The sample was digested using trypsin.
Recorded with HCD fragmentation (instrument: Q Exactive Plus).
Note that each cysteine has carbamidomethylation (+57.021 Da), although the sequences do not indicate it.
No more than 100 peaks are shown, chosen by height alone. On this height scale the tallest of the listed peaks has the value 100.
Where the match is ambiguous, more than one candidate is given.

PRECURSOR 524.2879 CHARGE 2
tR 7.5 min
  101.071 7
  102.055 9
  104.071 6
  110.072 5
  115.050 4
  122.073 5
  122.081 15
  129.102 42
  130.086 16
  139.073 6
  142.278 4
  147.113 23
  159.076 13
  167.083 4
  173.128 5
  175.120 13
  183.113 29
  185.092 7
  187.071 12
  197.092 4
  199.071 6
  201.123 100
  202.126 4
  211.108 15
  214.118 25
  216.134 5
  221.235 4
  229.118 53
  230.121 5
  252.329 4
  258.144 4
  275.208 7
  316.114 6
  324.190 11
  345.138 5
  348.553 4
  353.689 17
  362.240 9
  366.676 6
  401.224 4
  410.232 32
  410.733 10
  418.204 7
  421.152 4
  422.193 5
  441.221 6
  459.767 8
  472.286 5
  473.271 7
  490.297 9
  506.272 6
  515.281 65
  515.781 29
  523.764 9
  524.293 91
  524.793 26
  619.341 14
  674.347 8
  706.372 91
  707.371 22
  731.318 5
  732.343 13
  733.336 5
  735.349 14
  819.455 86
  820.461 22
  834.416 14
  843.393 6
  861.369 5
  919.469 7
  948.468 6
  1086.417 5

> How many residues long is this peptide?
The peptide is 9 residues long.

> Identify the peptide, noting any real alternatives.
EVISEQSKK, high, 99%

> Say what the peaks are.
201.123 -> a2+; 706.372 -> y6+; 819.455 -> y7+; 515.281 -> p-H2O++; 229.118 -> b2+; 129.102 -> y1-H2O+; 410.232 -> y7++; 515.781 -> p-H2O++ iso1; 147.113 -> y1+; 707.371 -> y6+ iso1; 820.461 -> y7+ iso1; 353.689 -> y6++; 130.086 -> y1-NH3+; 211.108 -> b2-H2O+; 619.341 -> y5+; 324.190 -> b3-H2O+; 410.733 -> y7++ iso1; 490.297 -> y4+; 102.055 -> a1+; 362.240 -> y3+; 459.767 -> y8++; 101.071 -> imm Q; 275.208 -> y2+; 473.271 -> y4-NH3+; 216.134 -> internal-SK; 472.286 -> y4-H2O+; 345.138 -> internal-SEQ; 230.121 -> b2+ iso1; 202.126 -> a2+ iso1; 401.224 -> y7-H2O++